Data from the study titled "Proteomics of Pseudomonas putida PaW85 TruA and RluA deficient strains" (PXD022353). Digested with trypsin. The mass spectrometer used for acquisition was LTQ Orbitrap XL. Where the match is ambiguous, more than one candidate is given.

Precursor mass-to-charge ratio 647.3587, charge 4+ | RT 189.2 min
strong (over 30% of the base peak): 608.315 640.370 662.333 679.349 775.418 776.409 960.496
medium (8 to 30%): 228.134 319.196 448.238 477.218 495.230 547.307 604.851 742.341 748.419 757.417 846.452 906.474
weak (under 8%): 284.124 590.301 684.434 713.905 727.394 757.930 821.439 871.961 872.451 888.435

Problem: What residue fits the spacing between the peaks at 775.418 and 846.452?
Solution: Here the gap is 71.034, a match for alanine (A) with its residue mass of 71.037.

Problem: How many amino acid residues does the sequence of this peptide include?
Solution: The peptide has 25 residues.

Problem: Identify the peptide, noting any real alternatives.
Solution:
* AKGSLKVPADIQAFSLNALDVEATK (prob. 0.99)

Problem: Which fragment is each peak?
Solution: y6 = 662.333; y7 = 775.418; b13++ = 640.370; y9 = 960.496; y8 = 846.452; b12++ = 604.851; y5 = 547.307; b15++ = 757.417; int(LN) = 228.134; y4 = 448.238; y3 = 319.196; b14++ = 713.905; int(PAD) = 284.124; b7 = 684.434